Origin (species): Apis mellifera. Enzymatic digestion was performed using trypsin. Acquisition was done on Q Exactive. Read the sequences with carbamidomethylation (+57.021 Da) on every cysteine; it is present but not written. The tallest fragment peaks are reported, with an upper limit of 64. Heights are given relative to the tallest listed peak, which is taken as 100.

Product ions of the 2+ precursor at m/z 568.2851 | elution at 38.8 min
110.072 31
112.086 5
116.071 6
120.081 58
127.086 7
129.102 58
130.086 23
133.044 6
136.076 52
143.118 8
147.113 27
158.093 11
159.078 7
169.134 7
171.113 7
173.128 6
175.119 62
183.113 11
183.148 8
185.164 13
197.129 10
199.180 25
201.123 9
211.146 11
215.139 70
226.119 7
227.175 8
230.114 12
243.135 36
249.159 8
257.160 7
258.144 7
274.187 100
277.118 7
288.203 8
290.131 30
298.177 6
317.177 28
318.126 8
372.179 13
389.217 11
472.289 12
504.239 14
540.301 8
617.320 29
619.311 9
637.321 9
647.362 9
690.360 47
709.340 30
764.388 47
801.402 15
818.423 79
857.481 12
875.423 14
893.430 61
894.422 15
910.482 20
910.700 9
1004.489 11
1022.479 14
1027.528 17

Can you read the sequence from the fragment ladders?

Precursor m/z = 568.2851, charge = 2+, neutral mass = 1134.556 Da.

Here is the y series, read from the C-terminus and starting from water plus a proton (19.018):
y1 175.119: +156.101 = R
y2 274.187: +99.068 = V
y3 389.217: +115.030 = D
y4 504.239: +115.022 = D
y5 617.320: +113.081 = L/I
y6 764.388: +147.068 = F
y7 893.430: +129.042 = E
y8 1022.479: +129.049 = E
From the end of the y ladder to the whole peptide (MH+): 113.08 = L/I

b ladder (N-terminus first), start = proton (1.007):
b2 243.135: +242.128 = a gap, perhaps E + L/I, or K + N
b3 372.179: +129.044 = E

For the matched peptide, LEEFIDDVR, the calculated mass is 1134.556 Da. Note that the steps do not separate L from I.

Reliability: 0.99
Peak identities: 274.187 (y(2)+), 215.139 (a(2)+), 175.119 (y(1)+), 893.430 (y(7)+), 120.081 (imm F), 764.388 (y(6)+), 243.135 (b(2)+), 617.320 (y(5)+), 1022.479 (y(8)+), 504.239 (y(4)+), 875.423 (y(7)-H2O+), 372.179 (b(3)+), 389.217 (y(3)+), 158.093 (y(1)-NH3+), 277.118 (internal EF), 257.160 (y(2)-NH3+), 112.086 (imm R-NH3)